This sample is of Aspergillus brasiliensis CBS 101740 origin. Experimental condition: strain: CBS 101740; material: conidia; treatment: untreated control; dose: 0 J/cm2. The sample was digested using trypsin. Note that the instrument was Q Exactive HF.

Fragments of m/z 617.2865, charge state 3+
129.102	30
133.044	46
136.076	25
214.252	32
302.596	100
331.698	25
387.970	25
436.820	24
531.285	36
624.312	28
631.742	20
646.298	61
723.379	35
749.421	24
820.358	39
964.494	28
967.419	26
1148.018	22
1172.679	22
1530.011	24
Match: SKGFGFVC[+57.0215]FSSPDEASK
Confidence: very likely
Chemical formula: C82H120N20O27S
Theoretical neutral mass: 1848.8352 Da
Error: +1.3 ppm
Bond coverage: 5 of 16
Protein: Polyadenylate-binding protein (ASPBRDRAFT_119992, A0A1L9UU64)
Species: Aspergillus brasiliensis
Observed mass: 1848.838 Da
Stretches of unproven order: S1-F6, P12-K17
Peak labels: y1-H2O = 129.102, b6 = 624.312, y6 = 646.298, b7 = 723.379, y8 = 820.358, y9 = 967.419